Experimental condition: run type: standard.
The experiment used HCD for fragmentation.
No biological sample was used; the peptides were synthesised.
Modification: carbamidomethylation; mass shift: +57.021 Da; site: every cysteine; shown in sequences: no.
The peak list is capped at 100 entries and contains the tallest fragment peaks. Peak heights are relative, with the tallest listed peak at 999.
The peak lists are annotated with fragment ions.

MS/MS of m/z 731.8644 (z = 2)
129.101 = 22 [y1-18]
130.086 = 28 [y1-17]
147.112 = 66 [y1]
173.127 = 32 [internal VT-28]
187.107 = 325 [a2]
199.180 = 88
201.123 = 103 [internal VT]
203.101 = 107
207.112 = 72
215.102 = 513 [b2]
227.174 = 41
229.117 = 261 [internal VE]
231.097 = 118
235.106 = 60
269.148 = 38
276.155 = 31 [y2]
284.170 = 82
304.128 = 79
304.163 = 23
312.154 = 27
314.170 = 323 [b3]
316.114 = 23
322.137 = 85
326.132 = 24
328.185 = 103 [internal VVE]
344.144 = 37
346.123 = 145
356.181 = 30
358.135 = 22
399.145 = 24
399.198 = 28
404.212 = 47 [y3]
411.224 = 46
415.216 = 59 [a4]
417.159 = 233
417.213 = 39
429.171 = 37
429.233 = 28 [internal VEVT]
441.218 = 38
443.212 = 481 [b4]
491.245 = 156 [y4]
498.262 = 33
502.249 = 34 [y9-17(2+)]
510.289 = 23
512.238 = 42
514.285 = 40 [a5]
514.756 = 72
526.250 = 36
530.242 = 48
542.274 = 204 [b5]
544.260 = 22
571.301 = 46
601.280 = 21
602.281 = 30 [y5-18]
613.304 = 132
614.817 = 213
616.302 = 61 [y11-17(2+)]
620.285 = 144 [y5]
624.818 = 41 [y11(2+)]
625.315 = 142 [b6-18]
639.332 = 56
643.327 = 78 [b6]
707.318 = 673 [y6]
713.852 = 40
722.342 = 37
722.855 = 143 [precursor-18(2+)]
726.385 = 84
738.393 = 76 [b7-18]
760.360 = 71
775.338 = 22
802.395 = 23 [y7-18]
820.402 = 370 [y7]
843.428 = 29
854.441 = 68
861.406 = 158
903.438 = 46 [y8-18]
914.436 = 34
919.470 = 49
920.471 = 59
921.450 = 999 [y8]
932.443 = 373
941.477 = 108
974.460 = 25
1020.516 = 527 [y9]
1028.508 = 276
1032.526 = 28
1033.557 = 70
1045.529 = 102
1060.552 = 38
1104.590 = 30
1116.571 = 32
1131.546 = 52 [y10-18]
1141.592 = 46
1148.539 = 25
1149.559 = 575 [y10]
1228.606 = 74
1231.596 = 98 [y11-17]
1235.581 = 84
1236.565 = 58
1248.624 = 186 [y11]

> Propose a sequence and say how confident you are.
DVVEVTISESQEK
Confidence in the match: almost certain
Close rivals: -